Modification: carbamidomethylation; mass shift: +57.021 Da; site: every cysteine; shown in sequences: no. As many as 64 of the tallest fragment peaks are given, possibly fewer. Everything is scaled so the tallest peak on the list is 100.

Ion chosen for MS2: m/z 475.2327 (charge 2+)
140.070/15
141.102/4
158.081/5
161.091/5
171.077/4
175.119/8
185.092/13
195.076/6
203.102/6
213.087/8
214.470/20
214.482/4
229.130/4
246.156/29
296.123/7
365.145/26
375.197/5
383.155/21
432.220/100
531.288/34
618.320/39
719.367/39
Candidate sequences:
- ETTSVGEAR [0.99]
Chemical formula: C37H64N12O17; Calculated mass: 948.4512 Da; Bonds covered: 7 of 8; Protein: Deoxyribonuclease gamma (DNASE1L3, A0A2B4STH0); Location: 403-411
Ion assignments:
140.070/15 (?)
141.102/4 (?)
158.081/5 (?)
161.091/5 (?)
171.077/4 (?)
175.119/8 (y1)
185.092/13 (?)
195.076/6 (?)
203.102/6 (a2)
213.087/8 (b2-H2O)
214.470/20 (?)
214.482/4 (?)
229.130/4 (y2-NH3)
246.156/29 (y2)
296.123/7 (?)
365.145/26 (?)
375.197/5 (y3)
383.155/21 (?)
432.220/100 (y4)
531.288/34 (y5)
618.320/39 (y6)
719.367/39 (y7)

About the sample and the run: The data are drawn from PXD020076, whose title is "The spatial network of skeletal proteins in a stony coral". The sample was obtained from Stylophora pistillata. Experimental condition: material: skeleton (cleaned skeletal powder); treatment: BS3 cross-linking; extract: EDTA-soluble skeletal organic matrix. Proteins were cut into peptides with trypsin. Instrument: Q Exactive HF.